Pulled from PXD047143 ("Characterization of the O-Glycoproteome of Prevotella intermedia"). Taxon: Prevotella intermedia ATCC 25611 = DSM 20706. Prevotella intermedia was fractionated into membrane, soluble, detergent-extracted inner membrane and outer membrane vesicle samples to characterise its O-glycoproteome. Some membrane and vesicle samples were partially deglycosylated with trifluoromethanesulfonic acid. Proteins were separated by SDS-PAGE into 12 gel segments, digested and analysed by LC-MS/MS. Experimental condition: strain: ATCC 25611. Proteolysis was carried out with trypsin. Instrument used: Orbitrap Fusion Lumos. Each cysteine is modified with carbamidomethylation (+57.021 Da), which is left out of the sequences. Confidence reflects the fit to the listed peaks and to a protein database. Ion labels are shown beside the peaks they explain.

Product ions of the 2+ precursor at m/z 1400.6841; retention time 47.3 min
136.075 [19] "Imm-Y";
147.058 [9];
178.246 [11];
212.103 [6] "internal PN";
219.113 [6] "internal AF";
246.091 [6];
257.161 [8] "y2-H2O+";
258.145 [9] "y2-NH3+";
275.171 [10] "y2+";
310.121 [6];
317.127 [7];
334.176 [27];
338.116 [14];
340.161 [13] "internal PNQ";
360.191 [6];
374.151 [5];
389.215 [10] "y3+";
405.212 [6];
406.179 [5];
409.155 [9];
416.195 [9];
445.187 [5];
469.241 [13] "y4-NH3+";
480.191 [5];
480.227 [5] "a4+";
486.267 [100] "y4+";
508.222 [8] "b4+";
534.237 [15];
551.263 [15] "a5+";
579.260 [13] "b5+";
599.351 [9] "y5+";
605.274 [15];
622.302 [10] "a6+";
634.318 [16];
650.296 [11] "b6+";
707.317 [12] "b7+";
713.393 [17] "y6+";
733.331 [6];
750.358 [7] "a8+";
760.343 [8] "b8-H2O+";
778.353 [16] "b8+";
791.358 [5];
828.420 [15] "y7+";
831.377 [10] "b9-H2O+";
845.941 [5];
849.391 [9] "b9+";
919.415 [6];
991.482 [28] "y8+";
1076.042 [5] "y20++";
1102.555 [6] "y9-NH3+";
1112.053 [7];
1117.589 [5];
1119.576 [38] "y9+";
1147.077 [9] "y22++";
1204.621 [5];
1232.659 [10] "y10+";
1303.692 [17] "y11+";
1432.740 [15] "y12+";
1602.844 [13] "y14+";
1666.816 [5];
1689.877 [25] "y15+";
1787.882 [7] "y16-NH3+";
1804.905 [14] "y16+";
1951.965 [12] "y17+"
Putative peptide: (carb)-GLYMAAGAAFDSGIEAIKYDNLPNQK (65%); alternatively none of these (35%)